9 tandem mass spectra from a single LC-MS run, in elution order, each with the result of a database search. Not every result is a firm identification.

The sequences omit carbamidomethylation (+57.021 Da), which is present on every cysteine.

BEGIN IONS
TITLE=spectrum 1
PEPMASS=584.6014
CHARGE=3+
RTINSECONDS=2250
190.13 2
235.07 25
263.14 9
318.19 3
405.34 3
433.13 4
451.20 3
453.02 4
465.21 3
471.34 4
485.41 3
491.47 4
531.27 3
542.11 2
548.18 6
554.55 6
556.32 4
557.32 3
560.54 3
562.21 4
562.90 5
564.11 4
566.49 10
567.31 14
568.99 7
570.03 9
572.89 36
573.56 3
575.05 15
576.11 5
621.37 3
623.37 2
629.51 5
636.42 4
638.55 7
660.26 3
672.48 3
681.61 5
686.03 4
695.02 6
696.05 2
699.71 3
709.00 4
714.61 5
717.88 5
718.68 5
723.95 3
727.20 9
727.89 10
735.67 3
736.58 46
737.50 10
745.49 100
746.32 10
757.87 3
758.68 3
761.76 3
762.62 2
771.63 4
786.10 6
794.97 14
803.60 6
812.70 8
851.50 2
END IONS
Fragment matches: nothing assigned
Likeliest peptide: unidentified

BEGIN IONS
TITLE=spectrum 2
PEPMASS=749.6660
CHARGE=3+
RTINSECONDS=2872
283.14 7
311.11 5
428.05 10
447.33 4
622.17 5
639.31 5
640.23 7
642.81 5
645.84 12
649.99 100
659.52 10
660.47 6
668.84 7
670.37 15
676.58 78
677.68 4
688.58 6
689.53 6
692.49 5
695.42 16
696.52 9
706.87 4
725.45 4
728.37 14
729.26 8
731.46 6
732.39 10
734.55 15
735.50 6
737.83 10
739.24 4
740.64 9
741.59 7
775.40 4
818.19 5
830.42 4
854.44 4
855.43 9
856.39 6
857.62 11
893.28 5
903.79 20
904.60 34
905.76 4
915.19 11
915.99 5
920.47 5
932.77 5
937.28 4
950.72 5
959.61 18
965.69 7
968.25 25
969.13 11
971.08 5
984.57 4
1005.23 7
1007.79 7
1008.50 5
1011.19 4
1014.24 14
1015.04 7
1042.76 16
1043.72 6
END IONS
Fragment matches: y(5) at 659.52 | y(7) at 893.28 | y(12) 2+ at 734.55 | y(14) 2+ at 857.62 | y(15) 2+ at 915.19 | y(17) 2+ at 1014.24 | y(17) 3+ at 676.58 | y(18) 2+ at 1042.76 | y(18) 3+ at 695.42 | y(6)-H2O at 728.37 | y(6)-H2O 13C at 729.26
Likeliest peptide: YGPTDFVEQSETFSPDYHK, fairly confident
Modified residues: none
Chemical formula: C102H139N23O35
Protein's organism: Trypanosoma brucei

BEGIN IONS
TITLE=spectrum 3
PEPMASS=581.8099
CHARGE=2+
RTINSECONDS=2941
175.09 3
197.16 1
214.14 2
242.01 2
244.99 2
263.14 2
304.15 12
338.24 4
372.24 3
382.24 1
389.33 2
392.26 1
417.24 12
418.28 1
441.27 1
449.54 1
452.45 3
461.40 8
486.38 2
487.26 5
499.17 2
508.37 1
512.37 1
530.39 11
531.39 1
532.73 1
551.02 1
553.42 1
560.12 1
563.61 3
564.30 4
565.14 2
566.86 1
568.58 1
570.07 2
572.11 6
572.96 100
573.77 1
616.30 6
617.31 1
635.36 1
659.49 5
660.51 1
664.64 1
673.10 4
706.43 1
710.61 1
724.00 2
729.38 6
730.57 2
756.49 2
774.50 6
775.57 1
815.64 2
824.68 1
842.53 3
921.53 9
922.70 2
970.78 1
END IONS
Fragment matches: y(1) at 175.09 | y(2) at 304.15 | y(3) at 417.24 | y(4) at 530.39 | y(5) at 659.49 | y(6) at 774.50 | y(7) at 921.53 | y(7) 2+ at 461.40 | b(3) at 389.33 | y(6)-H2O at 756.49 | b(3)-NH3 at 372.24 | b(4)-NH3 at 487.26 | b(5)-NH3 at 616.30 | b(6)-NH3 at 729.38 | b(7)-NH3 at 842.53 | precursor-H2O 2+ at 572.96 | y(3) 13C at 418.28 | y(4) 13C at 531.39 | b(5)-NH3 13C at 617.31 | y(5) 13C at 660.51 | b(6)-NH3 13C at 730.57 | y(6) 13C at 775.57 | y(7) 13C at 922.70
Likeliest peptide: QLFDELIER, confident
Modified residues: none
Chemical formula: C52H83N13O17
Protein's organism: Trypanosoma brucei

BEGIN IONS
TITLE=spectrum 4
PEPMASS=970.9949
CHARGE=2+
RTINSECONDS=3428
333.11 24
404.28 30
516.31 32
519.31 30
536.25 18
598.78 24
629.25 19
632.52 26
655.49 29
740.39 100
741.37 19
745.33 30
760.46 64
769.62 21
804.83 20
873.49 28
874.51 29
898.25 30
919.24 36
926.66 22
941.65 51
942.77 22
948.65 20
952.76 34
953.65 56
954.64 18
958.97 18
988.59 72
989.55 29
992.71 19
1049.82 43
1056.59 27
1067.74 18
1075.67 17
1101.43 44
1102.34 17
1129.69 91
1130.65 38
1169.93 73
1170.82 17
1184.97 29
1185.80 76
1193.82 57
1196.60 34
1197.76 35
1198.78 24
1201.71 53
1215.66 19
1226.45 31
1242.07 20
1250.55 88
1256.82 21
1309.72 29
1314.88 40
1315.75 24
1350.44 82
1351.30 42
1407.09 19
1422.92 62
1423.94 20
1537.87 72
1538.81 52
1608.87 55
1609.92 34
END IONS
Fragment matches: nothing assigned
Likeliest peptide: not identified

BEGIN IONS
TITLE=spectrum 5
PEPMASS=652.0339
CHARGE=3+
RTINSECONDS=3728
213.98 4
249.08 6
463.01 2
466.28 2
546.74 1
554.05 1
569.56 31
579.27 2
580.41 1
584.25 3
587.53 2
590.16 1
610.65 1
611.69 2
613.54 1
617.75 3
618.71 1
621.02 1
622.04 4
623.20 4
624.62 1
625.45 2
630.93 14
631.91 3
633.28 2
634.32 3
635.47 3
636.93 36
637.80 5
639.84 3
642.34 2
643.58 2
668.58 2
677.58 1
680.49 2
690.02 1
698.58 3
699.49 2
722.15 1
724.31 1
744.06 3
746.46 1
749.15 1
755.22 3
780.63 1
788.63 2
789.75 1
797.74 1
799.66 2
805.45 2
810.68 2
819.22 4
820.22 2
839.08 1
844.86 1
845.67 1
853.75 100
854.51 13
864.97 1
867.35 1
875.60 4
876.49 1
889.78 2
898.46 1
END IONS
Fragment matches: nothing assigned
Likeliest peptide: unidentified

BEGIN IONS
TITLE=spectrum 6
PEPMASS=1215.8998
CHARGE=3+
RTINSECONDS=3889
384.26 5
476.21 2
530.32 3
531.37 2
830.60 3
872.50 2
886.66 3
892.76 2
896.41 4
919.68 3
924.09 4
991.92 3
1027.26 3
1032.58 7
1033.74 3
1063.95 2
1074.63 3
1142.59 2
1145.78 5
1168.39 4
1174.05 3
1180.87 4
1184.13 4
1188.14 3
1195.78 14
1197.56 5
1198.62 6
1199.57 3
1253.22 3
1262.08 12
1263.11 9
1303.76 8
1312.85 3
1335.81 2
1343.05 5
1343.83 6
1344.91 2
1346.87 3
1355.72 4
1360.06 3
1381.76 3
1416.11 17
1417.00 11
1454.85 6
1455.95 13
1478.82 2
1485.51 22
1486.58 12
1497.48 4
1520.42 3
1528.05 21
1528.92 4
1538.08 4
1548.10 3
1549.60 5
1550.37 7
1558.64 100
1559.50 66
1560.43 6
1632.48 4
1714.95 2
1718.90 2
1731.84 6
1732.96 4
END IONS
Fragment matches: nothing assigned
Likeliest peptide: unknown

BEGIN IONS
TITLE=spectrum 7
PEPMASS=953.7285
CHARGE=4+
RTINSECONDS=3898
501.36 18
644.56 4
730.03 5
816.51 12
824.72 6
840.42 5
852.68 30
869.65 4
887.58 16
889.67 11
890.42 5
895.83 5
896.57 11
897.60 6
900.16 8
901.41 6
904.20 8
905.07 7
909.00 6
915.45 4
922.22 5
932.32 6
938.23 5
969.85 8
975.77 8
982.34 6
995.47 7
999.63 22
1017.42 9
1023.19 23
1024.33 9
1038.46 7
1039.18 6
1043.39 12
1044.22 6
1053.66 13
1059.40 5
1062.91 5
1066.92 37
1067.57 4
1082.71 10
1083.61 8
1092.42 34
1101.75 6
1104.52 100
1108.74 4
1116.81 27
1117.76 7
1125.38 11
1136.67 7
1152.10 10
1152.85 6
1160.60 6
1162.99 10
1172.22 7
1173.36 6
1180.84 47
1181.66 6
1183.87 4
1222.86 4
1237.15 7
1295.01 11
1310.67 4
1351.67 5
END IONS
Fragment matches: nothing assigned
Likeliest peptide: no peptide assigned

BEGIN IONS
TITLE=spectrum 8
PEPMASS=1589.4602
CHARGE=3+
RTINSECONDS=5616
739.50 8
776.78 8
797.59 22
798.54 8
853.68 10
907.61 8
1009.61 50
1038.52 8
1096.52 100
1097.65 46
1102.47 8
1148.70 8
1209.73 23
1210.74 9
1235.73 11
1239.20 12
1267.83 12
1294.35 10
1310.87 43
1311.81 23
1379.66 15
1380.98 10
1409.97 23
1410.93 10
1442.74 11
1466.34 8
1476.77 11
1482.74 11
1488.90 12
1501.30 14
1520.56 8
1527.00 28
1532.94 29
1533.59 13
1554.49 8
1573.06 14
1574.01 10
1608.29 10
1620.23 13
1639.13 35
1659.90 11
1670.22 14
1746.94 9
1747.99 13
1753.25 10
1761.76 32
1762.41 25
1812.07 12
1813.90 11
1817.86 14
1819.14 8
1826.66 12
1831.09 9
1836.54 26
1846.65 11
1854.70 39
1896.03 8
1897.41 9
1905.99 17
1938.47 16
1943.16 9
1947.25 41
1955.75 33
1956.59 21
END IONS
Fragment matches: nothing assigned
Likeliest peptide: none found

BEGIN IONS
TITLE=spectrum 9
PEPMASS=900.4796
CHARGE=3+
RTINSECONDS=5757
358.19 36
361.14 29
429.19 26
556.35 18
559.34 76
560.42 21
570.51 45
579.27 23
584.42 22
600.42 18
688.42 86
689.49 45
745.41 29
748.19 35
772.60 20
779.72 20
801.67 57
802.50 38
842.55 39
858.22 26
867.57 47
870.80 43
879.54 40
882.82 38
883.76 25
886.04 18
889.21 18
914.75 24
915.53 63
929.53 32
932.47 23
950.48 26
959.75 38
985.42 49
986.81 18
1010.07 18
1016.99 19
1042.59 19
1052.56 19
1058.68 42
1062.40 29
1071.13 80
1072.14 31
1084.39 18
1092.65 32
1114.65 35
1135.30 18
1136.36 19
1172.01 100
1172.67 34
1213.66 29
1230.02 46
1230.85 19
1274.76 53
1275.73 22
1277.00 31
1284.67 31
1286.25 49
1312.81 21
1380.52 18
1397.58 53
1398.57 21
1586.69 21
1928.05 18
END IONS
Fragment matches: nothing assigned
Likeliest peptide: no peptide assigned

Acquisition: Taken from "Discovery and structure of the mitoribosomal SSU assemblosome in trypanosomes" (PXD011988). Derived from Trypanosoma brucei brucei TREU927. Reduction (TCEP), alkylation (iodoacetamide), Lys-C and trypsin digestion, Sep-Pak tC18 cleanup; LC-MS/MS on LTQ Orbitrap Elite, 120,000 resolution MS1, ion trap fragmentation. Proteins were digested with trypsin. The instrument in this experiment was LTQ Orbitrap Elite. Fragments were measured at unit resolution, so match them within 0.5 m/z.